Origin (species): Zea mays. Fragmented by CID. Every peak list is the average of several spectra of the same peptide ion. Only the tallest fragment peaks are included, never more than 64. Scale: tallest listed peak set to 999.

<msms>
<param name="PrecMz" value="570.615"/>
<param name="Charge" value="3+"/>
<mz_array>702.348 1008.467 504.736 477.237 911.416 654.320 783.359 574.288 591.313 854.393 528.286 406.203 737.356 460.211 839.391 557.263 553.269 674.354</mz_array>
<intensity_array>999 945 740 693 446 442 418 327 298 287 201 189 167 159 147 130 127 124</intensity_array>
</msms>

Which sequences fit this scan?
KYNAPQPGAETFQMK, secure

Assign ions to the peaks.
553.269 (y4) | 654.320 (y5) | 783.359 (y6) | 854.393 (y7) | 911.416 (y8) | 1008.467 (y9) | 504.736 (y9++) | 406.203 (b3) | 477.237 (b4) | 574.288 (b5) | 702.348 (b6) | 460.211 (b4-NH3) | 557.263 (b5-NH3) | 839.391 (b8-NH3) | 674.354 (a6)

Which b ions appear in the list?
b3, b4, b5 and b6.

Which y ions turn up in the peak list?
y4, y5, y6, y7, y8 and y9.

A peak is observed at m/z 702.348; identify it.
That's b6 at m/z 702.348, in other words the first 6 residues (KYNAPQ), charge 1+.

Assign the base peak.
m/z 702.348 is b6: the first 6 residues (KYNAPQ), charge 1+.